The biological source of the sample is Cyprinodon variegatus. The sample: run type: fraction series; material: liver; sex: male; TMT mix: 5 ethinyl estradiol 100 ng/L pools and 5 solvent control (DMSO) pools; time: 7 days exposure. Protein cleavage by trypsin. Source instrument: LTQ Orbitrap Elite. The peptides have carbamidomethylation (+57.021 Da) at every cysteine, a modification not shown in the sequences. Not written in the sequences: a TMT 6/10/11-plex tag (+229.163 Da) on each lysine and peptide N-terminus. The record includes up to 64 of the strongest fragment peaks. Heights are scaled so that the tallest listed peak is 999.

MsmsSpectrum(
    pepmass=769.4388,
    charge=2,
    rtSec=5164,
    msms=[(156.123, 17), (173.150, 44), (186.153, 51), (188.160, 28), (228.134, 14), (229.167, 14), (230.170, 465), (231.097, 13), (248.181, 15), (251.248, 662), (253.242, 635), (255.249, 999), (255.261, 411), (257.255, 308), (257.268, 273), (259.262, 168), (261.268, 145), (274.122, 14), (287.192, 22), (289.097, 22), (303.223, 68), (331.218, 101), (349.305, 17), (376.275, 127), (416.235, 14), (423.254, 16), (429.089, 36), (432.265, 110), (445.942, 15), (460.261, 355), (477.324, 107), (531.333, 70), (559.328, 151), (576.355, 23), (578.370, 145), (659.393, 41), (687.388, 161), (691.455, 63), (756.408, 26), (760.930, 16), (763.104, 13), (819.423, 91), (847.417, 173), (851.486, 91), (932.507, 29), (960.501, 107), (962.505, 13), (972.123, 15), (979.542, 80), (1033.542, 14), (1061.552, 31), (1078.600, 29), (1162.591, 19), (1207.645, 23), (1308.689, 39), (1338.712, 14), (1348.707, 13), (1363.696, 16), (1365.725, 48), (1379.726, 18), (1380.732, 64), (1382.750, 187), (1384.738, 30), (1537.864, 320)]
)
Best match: TEVQCLTTK
Probability correct: 99%
Modifications: only the fixed ones
Chemical formula: C60[13C]8H118N14[15N]2O21S
Calculated monoisotopic mass: 1536.8587 Da
Precursor mass error: +2.8 ppm
Bonds covered: 8 of 8
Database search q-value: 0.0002
Measured neutral mass: 1536.863 Da
Order not shown by the fragments: none
Ion assignments: cleaved tag 230.170, a1 303.223, b1 331.218, y1 376.275, a2 432.265, b2 460.261, y2 477.324, a3 531.333, b3 559.328, y3 578.370, a4 659.393, b4 687.388, y4 691.455, parent-NH3++ 760.930, a5 819.423, b5 847.417, y5 851.486, a6 932.507, b6 960.501, y6 979.542, b7 1061.552, b8 1162.591, y8 1207.645, parent 1537.864